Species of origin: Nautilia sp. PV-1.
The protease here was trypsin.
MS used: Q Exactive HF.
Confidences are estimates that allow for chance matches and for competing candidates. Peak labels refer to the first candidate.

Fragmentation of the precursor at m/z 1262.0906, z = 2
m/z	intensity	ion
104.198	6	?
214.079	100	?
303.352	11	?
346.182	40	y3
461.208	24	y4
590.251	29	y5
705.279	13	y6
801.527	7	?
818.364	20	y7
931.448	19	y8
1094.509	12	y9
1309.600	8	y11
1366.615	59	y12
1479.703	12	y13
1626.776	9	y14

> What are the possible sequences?
IGSSYFQNFIGSQYIIDEN(deam)GNR (confident, 98%)

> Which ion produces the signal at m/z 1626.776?
The peak at m/z 1626.776 comes from y14, that is, the last 14 residues (FIGSQYIIDENGNR), charge 1+.

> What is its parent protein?
Anaerobic ribonucleoside-triphosphate reductase (nrdD, B9L713, Nautilia profundicola), residues 378 to 399.

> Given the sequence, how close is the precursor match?
The theoretical m/z is 1262.0930, which gives an error of -1.9 ppm.

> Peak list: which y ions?
y3, y4, y5, y6, y7, y8, y9, y11, y12, y13 and y14.